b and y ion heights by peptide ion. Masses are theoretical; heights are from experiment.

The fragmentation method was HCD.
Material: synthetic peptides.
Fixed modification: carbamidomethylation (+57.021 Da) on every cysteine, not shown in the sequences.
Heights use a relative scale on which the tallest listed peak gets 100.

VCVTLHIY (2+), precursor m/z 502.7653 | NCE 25
- (182.081 : 5) y1
- (260.106 : 78) b2
- (295.165 : 7) y2
- (323.682 : 1) y5 2+
- (355.686 : 20) b6 2+
- (359.175 : 9) b3
- (373.216 : 1) y6 2+
- (412.228 : 8) b7 2+
- (432.224 : 16) y3
- (453.231 : 37) y7 2+
- (460.222 : 2) b4
- (545.308 : 8) y4
- (573.307 : 2) b5
- (646.356 : 41) y5
- (710.365 : 13) b6
- (745.424 : 100) y6
- (823.449 : 4) b7
- (905.455 : 39) y7

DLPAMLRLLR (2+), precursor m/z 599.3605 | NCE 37
- (175.119 : 30) y1
- (229.118 : 3) b2
- (288.203 : 2) y2
- (326.171 : 2) b3
- (397.208 : 3) b4
- (401.287 : 3) y3
- (436.779 : 2) y7 2+
- (485.305 : 65) y8 2+
- (541.847 : 100) y9 2+
- (670.472 : 1) y5
- (797.434 : 3) b7
- (801.513 : 3) y6
- (872.550 : 4) y7
- (910.518 : 3) b8
- (969.603 : 10) y8
- (1023.602 : 5) b9

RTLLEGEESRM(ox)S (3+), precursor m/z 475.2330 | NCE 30
- (106.050 : 18) y1
- (186.124 : 2) b3 2+
- (253.085 : 4) y2
- (258.156 : 4) b2
- (307.187 : 6) b5 2+
- (371.240 : 72) b3
- (409.186 : 7) y3
- (484.324 : 100) b4
- (496.218 : 52) y4
- (586.307 : 6) b10 2+
- (613.367 : 61) b5
- (625.261 : 63) y5
- (670.388 : 49) b6
- (799.431 : 20) b7
- (811.325 : 29) y7
- (940.368 : 5) y8

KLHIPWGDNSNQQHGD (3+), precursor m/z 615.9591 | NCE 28
- (134.045 : 4) y1
- (191.066 : 4) y2
- (242.186 : 5) b2
- (292.625 : 4) y5 2+
- (295.195 : 5) b5 2+
- (328.125 : 29) y3
- (349.646 : 2) y6 2+
- (379.245 : 20) b3
- (388.234 : 24) b6 2+
- (393.162 : 5) y7 2+
- (416.745 : 13) b7 2+
- (450.184 : 5) y8 2+
- (456.184 : 21) y4
- (474.259 : 27) b8 2+
- (492.329 : 94) b4
- (507.697 : 3) y9 2+
- (531.280 : 19) b9 2+
- (536.208 : 3) y10 2+
- (574.796 : 17) b10 2+
- (584.242 : 12) y5
- (589.382 : 4) b5
- (629.248 : 10) y11 2+
- (631.817 : 8) b11 2+
- (677.774 : 100) y12 2+
- (695.847 : 7) b12 2+
- (698.285 : 30) y6
- (734.316 : 13) y13 2+
- (759.876 : 6) b13 2+
- (775.461 : 7) b6
- (785.317 : 30) y7
- (832.483 : 6) b7
- (859.388 : 3) y15 2+
- (899.360 : 15) y8
- (947.510 : 9) b8
- (1014.387 : 7) y9
- (1061.553 : 4) b9
- (1071.409 : 21) y10
- (1257.488 : 3) y11

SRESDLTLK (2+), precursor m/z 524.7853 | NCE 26
- (147.113 : 62) y1
- (260.197 : 35) y2
- (361.245 : 12) y3
- (395.190 : 5) b7 2+
- (474.329 : 65) y4
- (575.242 : 97) b5
- (688.326 : 25) b6
- (789.374 : 88) b7
- (805.430 : 13) y7
- (902.458 : 100) b8

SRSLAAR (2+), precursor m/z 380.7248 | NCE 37
- (175.119 : 100) y1
- (244.140 : 8) b2
- (246.156 : 10) y2
- (317.193 : 9) y3
- (430.277 : 13) y4
- (444.257 : 10) b4
- (515.294 : 13) b5
- (517.309 : 38) y5

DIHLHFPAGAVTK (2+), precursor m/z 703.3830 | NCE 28
- (147.113 : 22) y1
- (229.118 : 2) b2
- (248.160 : 50) y2
- (347.229 : 14) y3
- (366.177 : 100) b3
- (418.266 : 4) y4
- (464.256 : 3) y9 2+
- (475.287 : 7) y5
- (479.261 : 59) b4
- (494.754 : 16) b9 2+
- (520.798 : 9) y10 2+
- (530.272 : 43) b10 2+
- (546.325 : 3) y6
- (579.806 : 12) b11 2+
- (589.327 : 77) y11 2+
- (616.320 : 36) b5
- (630.330 : 12) b12 2+
- (643.377 : 69) y7
- (645.870 : 35) y12 2+
- (763.389 : 43) b6
- (790.446 : 54) y8
- (927.505 : 96) y9
- (931.478 : 6) b8
- (988.500 : 5) b9
- (1040.589 : 38) y10
- (1059.537 : 22) b10
- (1158.605 : 21) b11
- (1177.648 : 3) y11
- (1259.653 : 4) b12

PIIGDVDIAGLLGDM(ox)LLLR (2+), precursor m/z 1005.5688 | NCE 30
- (175.119 : 30) y1
- (211.144 : 100) b2
- (288.203 : 3) y2
- (324.228 : 25) b3
- (381.250 : 8) b4
- (496.277 : 45) b5
- (595.345 : 16) b6
- (661.407 : 20) y5
- (710.372 : 54) b7
- (823.456 : 15) b8
- (833.455 : 36) y7
- (894.493 : 10) b9
- (900.500 : 3) y17 2+
- (946.539 : 24) y8
- (951.515 : 4) b10
- (1059.623 : 11) y9
- (1116.645 : 54) y10
- (1187.682 : 71) y11
- (1300.766 : 21) y12
- (1415.793 : 27) y13
- (1514.861 : 11) y14
- (1686.909 : 21) y16
- (1799.994 : 5) y17

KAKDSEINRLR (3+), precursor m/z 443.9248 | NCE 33
- (175.119 : 32) y1
- (200.139 : 2) b2
- (288.203 : 2) y2
- (336.219 : 7) y5 2+
- (443.735 : 2) b8 2+
- (444.257 : 56) y7 2+
- (501.770 : 21) y8 2+
- (521.786 : 13) b9 2+
- (565.817 : 44) y9 2+
- (578.328 : 15) b10 2+
- (601.336 : 100) y10 2+
- (659.336 : 1) b6
- (671.431 : 2) y5
- (1002.533 : 2) y8

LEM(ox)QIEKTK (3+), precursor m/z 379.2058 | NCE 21
- (147.113 : 81) y1
- (243.134 : 30) b2
- (376.255 : 5) y3
- (447.242 : 87) y7 2+
- (505.298 : 20) y4
- (511.763 : 100) y8 2+
- (618.382 : 9) y5
- (746.441 : 4) y6

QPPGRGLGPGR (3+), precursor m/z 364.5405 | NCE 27
- (165.100 : 2) y3 2+
- (175.119 : 3) y1
- (193.611 : 1) y4 2+
- (226.119 : 1) b2
- (232.140 : 1) y2
- (329.193 : 3) y3
- (356.714 : 1) y7 2+
- (385.225 : 15) y8 2+
- (386.215 : 9) y4
- (433.751 : 100) y9 2+
- (459.251 : 1) b10 2+
- (482.278 : 3) y10 2+
- (499.299 : 1) y5
- (556.320 : 3) y6

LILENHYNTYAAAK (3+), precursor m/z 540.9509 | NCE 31
- (147.113 : 20) y1
- (218.150 : 10) y2
- (227.175 : 24) b2
- (289.187 : 5) y3
- (519.754 : 9) y9 2+
- (523.287 : 5) y5
- (576.775 : 22) y10 2+
- (641.297 : 18) y11 2+
- (697.839 : 100) y12 2+
- (702.351 : 9) b12 2+
- (738.378 : 13) y7
- (754.381 : 22) y13 2+
- (901.441 : 9) y8